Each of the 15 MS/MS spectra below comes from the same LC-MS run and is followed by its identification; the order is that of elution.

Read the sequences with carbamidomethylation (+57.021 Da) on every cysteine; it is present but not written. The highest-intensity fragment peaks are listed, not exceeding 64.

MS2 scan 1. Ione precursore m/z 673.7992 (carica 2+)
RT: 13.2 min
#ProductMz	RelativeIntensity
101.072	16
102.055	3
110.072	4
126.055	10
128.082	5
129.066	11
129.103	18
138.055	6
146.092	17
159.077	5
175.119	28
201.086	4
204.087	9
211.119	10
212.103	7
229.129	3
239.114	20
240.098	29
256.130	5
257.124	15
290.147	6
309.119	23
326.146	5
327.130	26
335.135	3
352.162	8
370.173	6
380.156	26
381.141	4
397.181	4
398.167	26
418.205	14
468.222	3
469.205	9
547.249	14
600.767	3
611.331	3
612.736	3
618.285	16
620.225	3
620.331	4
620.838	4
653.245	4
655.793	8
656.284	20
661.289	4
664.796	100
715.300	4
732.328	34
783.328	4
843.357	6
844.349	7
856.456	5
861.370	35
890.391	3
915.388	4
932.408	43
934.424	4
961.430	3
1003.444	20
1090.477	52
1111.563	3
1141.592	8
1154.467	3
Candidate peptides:
1) QQSAAENAEQDR	99%
Share of listed intensity explained: 69%
Bonds covered: 10 of 11
Protein match: Uncharacterized protein (GL50803_0094287, A8BHF1)
Precursor neutral mass: 1345.584 Da
Order taken from the database: none
Assignments:
101.072	a1
102.055	imm E
159.077	int SA
175.119	y1
201.086	int AE
229.129	a2
239.114	b2-H2O
240.098	b2-NH3
257.124	b2
290.147	y2
326.146	b3-H2O
327.130	b3-NH3
397.181	b4-H2O
398.167	b4-NH3
418.205	y3
468.222	b5-H2O
469.205	b5-NH3
547.249	y4
600.767	y11-H2O++
618.285	y5
664.796	parent-H2O++
715.300	y6-NH3
732.328	y6
783.328	b8-NH3
843.357	y7-H2O
844.349	y7-NH3
861.370	y7
915.388	y8-NH3
932.408	y8
1003.444	y9
1090.477	y10
1154.467	b11-H2O

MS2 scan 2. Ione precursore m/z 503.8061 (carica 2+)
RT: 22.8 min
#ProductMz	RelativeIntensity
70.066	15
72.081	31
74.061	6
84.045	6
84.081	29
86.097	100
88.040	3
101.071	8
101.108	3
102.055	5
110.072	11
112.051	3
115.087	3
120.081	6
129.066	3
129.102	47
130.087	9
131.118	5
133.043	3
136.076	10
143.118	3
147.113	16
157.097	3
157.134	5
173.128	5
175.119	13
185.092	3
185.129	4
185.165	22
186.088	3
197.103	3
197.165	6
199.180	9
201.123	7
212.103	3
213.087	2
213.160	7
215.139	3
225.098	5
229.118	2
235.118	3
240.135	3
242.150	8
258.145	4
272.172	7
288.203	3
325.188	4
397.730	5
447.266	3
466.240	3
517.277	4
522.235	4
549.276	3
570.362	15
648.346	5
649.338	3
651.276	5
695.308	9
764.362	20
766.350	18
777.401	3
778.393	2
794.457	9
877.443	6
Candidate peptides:
1) LVSHPNIVK	99%
Share of listed intensity explained: 60%
Bonds covered: 5 of 8
Protein match: non-specific serine/threonine protein kinase (GL50803_0016235, A0A644FBG0)
Precursor neutral mass: 1005.598 Da
Order taken from the database: S3-H4, P5-N6, I7-V8
Assignments:
70.066	imm P
72.081	imm V
84.081	imm K-NH3
86.097	imm L/I
101.108	imm K
110.072	imm H
129.102	y1-H2O
130.087	y1-NH3
147.113	y1
185.165	a2
197.103	int SH-CO
212.103	int PN
213.160	b2
225.098	int SH
235.118	int HP
325.188	int PNI
397.730	y7++
447.266	y8++
570.362	y5
648.346	b6
794.457	y7

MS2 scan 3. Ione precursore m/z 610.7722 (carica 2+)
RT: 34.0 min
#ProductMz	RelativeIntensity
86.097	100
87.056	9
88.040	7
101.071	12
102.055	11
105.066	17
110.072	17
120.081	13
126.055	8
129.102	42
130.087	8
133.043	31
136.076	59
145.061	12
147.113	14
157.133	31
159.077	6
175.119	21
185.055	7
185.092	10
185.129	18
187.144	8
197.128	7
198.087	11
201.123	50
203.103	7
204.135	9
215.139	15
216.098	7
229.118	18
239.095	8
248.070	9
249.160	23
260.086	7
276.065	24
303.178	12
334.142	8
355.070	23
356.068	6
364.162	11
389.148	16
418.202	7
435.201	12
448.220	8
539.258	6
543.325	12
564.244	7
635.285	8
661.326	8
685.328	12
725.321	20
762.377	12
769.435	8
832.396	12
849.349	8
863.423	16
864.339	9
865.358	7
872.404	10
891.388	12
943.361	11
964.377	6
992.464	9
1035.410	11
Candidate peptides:
1) CDLFADTNHK	90%
Share of listed intensity explained: 33%
Bonds covered: 4 of 9
Precursor neutral mass: 1219.530 Da
Order taken from the database: C1-D2, A5-H9
Assignments:
86.097	imm L/I
87.056	imm N
88.040	imm D
110.072	imm H
120.081	imm F
129.102	y1-H2O
130.087	y1-NH3
133.043	a1
147.113	y1
248.070	a2
276.065	b2
334.142	int FAD
389.148	b3
685.328	y6
832.396	y7

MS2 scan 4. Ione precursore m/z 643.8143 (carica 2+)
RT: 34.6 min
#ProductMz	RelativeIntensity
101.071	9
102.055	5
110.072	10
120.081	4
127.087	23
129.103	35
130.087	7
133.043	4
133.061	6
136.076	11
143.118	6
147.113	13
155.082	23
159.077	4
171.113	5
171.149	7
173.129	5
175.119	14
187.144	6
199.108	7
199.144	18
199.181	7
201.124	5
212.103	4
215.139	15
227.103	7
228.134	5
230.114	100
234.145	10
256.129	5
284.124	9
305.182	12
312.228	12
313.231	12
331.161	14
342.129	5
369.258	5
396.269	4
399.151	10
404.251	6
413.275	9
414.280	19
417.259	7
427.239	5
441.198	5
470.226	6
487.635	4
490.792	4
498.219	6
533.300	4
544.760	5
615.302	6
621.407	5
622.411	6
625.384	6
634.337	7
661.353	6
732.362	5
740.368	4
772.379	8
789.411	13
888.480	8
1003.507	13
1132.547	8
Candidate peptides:
1) GPEDVQQEVASK	99%
Share of listed intensity explained: 40%
Bonds covered: 10 of 11
Protein match: Uncharacterized protein (GL50803_005648, A8BSH0)
Precursor neutral mass: 1285.614 Da
Order taken from the database: Q7-E8
Assignments:
101.071	imm Q
102.055	imm E
127.087	a2
129.103	y1-H2O
130.087	y1-NH3
147.113	y1
155.082	b2
234.145	y2
256.129	a3
284.124	b3
305.182	y3
342.129	int PED
399.151	b4
404.251	y4
441.198	int PEDV
470.226	a5
498.219	b5
615.302	y11++
661.353	y6
772.379	y7-NH3
789.411	y7
888.480	y8
1003.507	y9
1132.547	y10

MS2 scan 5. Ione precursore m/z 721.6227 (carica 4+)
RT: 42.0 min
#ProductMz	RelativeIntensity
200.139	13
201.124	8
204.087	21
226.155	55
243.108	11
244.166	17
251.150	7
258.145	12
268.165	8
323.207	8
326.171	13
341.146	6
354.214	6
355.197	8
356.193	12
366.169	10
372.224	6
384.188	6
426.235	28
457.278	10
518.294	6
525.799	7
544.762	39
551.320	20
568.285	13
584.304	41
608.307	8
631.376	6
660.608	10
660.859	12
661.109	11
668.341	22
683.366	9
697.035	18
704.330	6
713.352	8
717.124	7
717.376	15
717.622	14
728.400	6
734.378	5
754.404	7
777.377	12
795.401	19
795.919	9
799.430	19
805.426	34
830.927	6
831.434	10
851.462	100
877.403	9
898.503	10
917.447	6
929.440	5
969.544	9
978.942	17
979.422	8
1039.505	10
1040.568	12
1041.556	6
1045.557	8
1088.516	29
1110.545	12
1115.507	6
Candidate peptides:
1) EDPKPVEPPKQDTSVADAKPAVPDQPK	90%
Share of listed intensity explained: 55%
Bonds covered: 10 of 26
Protein match: Uncharacterized protein (GL50803_0016478, A8B320)
Precursor neutral mass: 2882.462 Da
Order taken from the database: E1-D2, P3-K4, P5-E7, P8-D17, A18-K19, P23-D24, P26-K27
Assignments:
226.155	y2-H2O
244.166	y2
258.145	int SVA
268.165	int PAV
323.207	int PKP
326.171	int PVE
341.146	int PDQ
354.214	y3-H2O
355.197	y3-NH3
372.224	y3
426.235	y8++
525.799	y10++
551.320	int PKPVE
584.304	y5
608.307	int PAVPDQ
660.608	y25++++
660.859	y25++++ iso1
661.109	y25++++ iso2
683.366	y6
697.035	y20+++
717.124	parent-H2O++++
717.376	parent-H2O++++ iso1
717.622	parent-H2O++++ iso2
734.378	b21+++
754.404	y7
777.377	b7-H2O
805.426	y23+++
851.462	y8
917.447	b17++

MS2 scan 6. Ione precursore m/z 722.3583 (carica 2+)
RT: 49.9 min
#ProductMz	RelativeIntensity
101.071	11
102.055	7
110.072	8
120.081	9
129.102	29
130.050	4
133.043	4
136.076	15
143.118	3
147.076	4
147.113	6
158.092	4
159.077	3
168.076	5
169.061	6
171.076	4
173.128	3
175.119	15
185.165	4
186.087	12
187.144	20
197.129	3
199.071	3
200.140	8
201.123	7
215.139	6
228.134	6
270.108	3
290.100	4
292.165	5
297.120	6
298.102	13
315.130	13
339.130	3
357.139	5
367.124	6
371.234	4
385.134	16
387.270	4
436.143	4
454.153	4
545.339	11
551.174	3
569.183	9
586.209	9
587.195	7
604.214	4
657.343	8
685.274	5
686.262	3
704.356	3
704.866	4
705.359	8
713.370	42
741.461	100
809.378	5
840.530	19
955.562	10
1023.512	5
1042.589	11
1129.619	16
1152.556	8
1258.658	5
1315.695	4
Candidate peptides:
1) YKETIYDLENR	90%
Share of listed intensity explained: 11%
Bonds covered: 4 of 10
Protein match: Uncharacterized protein (GL50803_005883, A8BKV3)
Precursor neutral mass: 1442.702 Da
Order taken from the database: Y1-K2, T4-I5, Y6-N10
Assignments:
102.055	imm E
136.076	imm Y
158.092	y1-NH3
175.119	y1
292.165	b2
809.378	y6
1023.512	y8
1152.556	y9
Apparently also in the isolation window: QGESSDVPVGTIVR (2+, m/z 722.38): b2 186.087, b3 315.130, y3 387.270, y5 545.339, y7 741.461, y8 840.530, y9 955.562, y10 1042.589, y11 1129.619, y12 1258.658

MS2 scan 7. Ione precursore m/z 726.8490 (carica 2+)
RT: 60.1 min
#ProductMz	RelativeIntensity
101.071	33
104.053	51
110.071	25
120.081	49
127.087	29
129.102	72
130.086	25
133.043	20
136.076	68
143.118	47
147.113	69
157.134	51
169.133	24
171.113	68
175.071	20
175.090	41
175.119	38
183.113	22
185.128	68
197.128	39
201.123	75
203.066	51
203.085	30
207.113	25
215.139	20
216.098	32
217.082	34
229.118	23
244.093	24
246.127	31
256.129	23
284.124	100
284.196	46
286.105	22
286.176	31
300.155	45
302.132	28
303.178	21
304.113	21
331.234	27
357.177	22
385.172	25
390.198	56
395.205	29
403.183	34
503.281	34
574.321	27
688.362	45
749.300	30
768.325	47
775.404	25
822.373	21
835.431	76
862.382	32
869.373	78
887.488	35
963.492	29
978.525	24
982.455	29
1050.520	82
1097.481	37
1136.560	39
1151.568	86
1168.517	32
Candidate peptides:
1) DSVTSQFNALNEK	99%
Share of listed intensity explained: 38%
Bonds covered: 10 of 12
Protein match: Uncharacterized protein (GL50803_007520, A8BL06)
Precursor neutral mass: 1451.683 Da
Order taken from the database: D1-S2, N11-E12
Assignments:
101.071	imm Q
120.081	imm F
129.102	y1-H2O
130.086	y1-NH3
147.113	y1
175.071	a2
203.066	b2
284.124	b3-H2O
302.132	b3
357.177	int LNE
385.172	b4-H2O
390.198	y3
403.183	b4
503.281	y4
574.321	y5
688.362	y6
835.431	y7
963.492	y8
1050.520	y9
1151.568	y10

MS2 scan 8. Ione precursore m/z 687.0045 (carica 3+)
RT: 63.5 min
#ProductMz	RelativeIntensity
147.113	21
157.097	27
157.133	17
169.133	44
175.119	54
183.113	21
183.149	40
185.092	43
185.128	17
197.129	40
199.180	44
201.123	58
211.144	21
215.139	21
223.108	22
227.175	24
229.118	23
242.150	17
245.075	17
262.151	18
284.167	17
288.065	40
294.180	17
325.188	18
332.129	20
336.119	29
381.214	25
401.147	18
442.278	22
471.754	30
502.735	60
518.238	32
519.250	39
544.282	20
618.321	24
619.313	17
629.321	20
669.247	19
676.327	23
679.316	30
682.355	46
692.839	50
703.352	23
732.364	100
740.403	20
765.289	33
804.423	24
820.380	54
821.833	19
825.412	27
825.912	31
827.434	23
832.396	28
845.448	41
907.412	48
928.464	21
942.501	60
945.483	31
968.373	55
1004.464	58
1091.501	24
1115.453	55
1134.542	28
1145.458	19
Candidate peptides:
1) EVPVYSPPVSPSSGGSDLER	90%
Share of listed intensity explained: 24%
Bonds covered: 8 of 19
Protein match: Uncharacterized protein (GL50803_006464, A8B467)
Precursor neutral mass: 2057.992 Da
Order taken from the database: E1-V2, P3-S6, P7-V9, S13-G14, G15-E19
Assignments:
175.119	y1
201.123	a2
229.118	b2
294.180	int PPV
381.214	int SPPV
502.735	y10++
676.327	y6
692.839	y14++
820.380	y8
907.412	y9
1004.464	y10
1091.501	y11

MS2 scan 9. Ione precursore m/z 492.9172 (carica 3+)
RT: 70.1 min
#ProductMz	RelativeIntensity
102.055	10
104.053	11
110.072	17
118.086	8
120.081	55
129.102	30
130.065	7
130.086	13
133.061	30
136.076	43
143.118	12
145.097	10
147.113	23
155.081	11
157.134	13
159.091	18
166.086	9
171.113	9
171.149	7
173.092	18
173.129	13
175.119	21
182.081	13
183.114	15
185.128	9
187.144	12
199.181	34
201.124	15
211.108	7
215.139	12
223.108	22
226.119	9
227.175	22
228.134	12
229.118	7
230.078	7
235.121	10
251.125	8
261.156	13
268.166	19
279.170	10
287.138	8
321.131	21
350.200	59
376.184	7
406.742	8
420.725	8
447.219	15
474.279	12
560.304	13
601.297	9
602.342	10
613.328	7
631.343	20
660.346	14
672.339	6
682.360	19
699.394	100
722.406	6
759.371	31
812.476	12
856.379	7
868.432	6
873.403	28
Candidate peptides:
1) EVSCASLVALADNK	90%
Share of listed intensity explained: 17%
Bonds covered: 7 of 13
Protein match: Uncharacterized protein (GL50803_0022543, A8BCJ6)
Precursor neutral mass: 1475.730 Da
Order taken from the database: E1-V2, S3-V8
Assignments:
102.055	a1
129.102	y1-H2O
130.086	y1-NH3
147.113	y1
201.124	a2
211.108	b2-H2O
229.118	b2
261.156	y2
376.184	y3
447.219	y4
560.304	y5
613.328	y6-H2O
631.343	y6
Apparently also in the isolation window: ATLPQWLR (2+, m/z 492.79): b2 173.092, y1 175.119, y3 474.279, y4 602.342, y5 699.394, y6 812.476

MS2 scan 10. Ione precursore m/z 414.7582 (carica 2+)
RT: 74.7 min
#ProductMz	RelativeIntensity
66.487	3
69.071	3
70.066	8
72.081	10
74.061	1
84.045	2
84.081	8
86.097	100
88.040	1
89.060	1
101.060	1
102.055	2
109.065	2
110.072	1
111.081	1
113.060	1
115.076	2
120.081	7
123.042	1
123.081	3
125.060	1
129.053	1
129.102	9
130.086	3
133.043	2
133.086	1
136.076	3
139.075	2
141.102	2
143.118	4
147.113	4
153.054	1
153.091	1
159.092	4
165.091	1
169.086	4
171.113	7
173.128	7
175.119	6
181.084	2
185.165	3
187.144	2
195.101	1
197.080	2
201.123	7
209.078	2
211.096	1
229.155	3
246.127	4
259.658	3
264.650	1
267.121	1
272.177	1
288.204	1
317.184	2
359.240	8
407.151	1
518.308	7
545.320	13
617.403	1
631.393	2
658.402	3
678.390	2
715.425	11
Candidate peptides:
1) IGLWALR	99%
Share of listed intensity explained: 51%
Bonds covered: 6 of 6
Protein match: ADP-ribosylation factor like protein 2a (GL50803_0013478, A8BBS6)
Precursor neutral mass: 827.502 Da
Order taken from the database: none
Assignments:
86.097	imm L/I
143.118	a2
159.092	imm W
171.113	b2
175.119	y1
264.650	y4-NH3++
288.204	y2
359.240	y3
545.320	y4
658.402	y5
715.425	y6

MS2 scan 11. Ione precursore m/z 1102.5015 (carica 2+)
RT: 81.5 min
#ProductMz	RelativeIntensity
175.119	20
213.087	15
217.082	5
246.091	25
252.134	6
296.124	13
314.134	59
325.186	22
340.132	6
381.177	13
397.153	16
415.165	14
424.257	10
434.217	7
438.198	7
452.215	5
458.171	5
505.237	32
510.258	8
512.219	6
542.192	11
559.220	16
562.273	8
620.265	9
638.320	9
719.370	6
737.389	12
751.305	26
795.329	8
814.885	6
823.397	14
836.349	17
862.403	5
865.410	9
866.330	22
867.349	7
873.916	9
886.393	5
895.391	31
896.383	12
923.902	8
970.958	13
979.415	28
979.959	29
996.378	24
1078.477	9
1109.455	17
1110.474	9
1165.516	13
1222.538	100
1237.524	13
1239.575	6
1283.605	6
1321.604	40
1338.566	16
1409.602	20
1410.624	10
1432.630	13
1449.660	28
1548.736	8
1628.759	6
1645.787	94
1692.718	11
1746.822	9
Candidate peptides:
1) MNPDTPVQVGSVLDMDSQDR	99%
Share of listed intensity explained: 69%
Bonds covered: 15 of 19
Protein match: AP complex subunit beta (GL50803_0021423, A8B9U8)
Precursor neutral mass: 2202.988 Da
Order taken from the database: M1-N2, P3-D4, S17-D19
Assignments:
175.119	y1
213.087	int PD
217.082	int DT
246.091	b2
296.124	int PDT-H2O
314.134	int PDT
325.186	int PVQ
424.257	int PVQV
458.171	b4
505.237	y4
510.258	int PDTPV
542.192	b5-NH3
559.220	b5
620.265	y5
638.320	int PDTPVQ
751.305	y6
814.885	y15-NH3++
823.397	y15++
865.410	y16-NH3++
866.330	y7
873.916	y16++
970.958	y18-H2O++
979.415	y8
979.959	y18++
1078.477	y9
1165.516	y10
1222.538	y11
1321.604	y12
1432.630	y13-NH3
1449.660	y13
1548.736	y14
1628.759	y15-NH3
1645.787	y15
1746.822	y16

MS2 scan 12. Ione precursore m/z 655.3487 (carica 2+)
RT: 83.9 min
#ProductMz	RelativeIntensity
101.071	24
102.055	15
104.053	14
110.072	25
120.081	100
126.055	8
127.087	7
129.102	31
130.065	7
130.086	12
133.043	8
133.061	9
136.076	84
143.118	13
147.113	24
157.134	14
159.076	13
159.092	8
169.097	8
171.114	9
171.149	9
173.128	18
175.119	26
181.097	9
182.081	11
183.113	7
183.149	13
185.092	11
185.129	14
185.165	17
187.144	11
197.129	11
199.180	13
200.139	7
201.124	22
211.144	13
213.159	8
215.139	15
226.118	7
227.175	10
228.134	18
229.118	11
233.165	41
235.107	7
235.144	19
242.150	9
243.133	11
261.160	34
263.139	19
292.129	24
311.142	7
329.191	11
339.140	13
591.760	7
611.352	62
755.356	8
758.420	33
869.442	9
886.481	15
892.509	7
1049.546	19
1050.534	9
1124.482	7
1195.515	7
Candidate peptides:
1) LFYQFPPIER	99%
Share of listed intensity explained: 42%
Bonds covered: 5 of 9
Protein match: Dynein axonemal light chain 1 (GL50803_004463, A8BYC9)
Precursor neutral mass: 1308.683 Da
Order taken from the database: L1-F2, P6-E9
Assignments:
101.071	imm Q
102.055	imm E
120.081	imm F
136.076	imm Y
175.119	y1
233.165	a2
261.160	b2
611.352	y5
758.420	y6
886.481	y7
1049.546	y8

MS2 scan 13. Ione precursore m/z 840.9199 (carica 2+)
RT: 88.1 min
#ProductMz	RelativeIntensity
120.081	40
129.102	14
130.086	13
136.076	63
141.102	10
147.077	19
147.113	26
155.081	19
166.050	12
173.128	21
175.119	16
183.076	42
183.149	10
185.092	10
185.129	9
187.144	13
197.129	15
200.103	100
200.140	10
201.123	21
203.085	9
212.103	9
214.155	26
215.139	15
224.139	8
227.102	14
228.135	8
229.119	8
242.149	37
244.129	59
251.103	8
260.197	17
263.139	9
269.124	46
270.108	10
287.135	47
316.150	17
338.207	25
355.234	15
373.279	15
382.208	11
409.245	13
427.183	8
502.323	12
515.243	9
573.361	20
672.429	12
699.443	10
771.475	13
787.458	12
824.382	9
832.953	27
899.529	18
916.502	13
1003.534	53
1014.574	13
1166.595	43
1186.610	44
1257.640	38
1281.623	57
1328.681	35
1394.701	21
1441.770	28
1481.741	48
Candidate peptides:
1) AQSLDYSEDVAELIK	99%
Share of listed intensity explained: 54%
Bonds covered: 13 of 14
Protein match: Heat shock 70kD protein binding protein (GL50803_009594, A8BDQ6)
Precursor neutral mass: 1679.825 Da
Order taken from the database: A1-Q2
Assignments:
129.102	y1-H2O
130.086	y1-NH3
136.076	imm Y
147.113	y1
173.128	int SL-CO
183.076	b2-NH3
200.103	b2
201.123	int SL
229.119	int LD
251.103	int YS
260.197	y2
269.124	b3-H2O
270.108	b3-NH3
287.135	b3
316.150	int SLD
373.279	y3
382.208	b4-H2O
502.323	y4
515.243	b5
573.361	y5
672.429	y6
787.458	y7
916.502	y8
1003.534	y9
1166.595	y10
1281.623	y11
1394.701	y12
1481.741	y13

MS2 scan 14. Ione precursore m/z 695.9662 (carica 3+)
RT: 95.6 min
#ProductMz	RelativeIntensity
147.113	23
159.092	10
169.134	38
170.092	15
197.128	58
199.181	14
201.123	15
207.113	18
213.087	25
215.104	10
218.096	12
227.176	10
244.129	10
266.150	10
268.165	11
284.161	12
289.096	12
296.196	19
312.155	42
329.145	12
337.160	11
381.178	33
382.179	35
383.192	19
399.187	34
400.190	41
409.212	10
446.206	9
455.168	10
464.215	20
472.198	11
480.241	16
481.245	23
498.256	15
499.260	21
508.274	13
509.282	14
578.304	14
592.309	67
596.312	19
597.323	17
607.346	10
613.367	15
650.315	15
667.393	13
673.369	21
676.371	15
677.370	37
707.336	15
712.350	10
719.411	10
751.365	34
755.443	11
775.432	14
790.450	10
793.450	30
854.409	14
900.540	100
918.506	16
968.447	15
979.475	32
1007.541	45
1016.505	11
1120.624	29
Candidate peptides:
1) NMGGGMPGLDGMNFDPSNFK	90%
Share of listed intensity explained: 11%
Bonds covered: 5 of 19
Protein match: Wos2 protein (GL50803_0010429, A8BM82)
Precursor neutral mass: 2084.877 Da
Order taken from the database: N1-M12, P16-F19
Assignments:
147.113	y1
218.096	a2
592.309	y5
707.336	y6
854.409	y7
968.447	y8

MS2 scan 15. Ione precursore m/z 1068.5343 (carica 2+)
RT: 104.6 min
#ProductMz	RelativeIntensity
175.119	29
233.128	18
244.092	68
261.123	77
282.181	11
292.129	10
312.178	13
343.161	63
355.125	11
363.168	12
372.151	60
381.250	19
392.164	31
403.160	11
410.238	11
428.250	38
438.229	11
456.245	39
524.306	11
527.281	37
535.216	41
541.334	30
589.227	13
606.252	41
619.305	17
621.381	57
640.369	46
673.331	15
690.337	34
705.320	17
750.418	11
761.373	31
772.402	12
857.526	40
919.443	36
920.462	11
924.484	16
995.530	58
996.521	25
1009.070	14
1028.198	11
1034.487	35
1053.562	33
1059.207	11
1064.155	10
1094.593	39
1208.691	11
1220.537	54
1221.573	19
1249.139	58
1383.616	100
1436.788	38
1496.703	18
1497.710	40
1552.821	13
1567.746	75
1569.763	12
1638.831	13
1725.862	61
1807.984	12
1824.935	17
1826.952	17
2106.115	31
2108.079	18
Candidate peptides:
1) LGGDLIAIYWDSAAATDQQK	99%
Share of listed intensity explained: 35%
Bonds covered: 11 of 19
Protein match: Thioredoxin family protein (GL50803_009045, A8BXY7)
Precursor neutral mass: 2135.054 Da
Order taken from the database: L1-D4, S12-A13, T16-K20
Assignments:
343.161	b4
372.151	int DQQ
428.250	a5
438.229	b5-H2O
456.245	b5
619.305	y5
640.369	b7
690.337	y6
761.373	y7
919.443	y9
1034.487	y10
1220.537	y11
1383.616	y12
1496.703	y13
1567.746	y14

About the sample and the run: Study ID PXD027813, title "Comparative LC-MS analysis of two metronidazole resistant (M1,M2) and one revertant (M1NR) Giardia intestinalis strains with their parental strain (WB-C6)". The sample was obtained from Giardia lamblia ATCC 50803. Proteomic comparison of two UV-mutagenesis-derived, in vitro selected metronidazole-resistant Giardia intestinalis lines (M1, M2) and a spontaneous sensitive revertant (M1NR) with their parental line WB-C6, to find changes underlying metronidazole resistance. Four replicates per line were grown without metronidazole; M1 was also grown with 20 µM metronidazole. Recorded for this sample: material: trophozoite cells; medium: TYI-S-33; strain: WB-C6; genotype: parental, metronidazole sensitive. The peptides result from digestion with trypsin. The measurements used Q Exactive Plus as the mass spectrometer and HCD for fragmentation.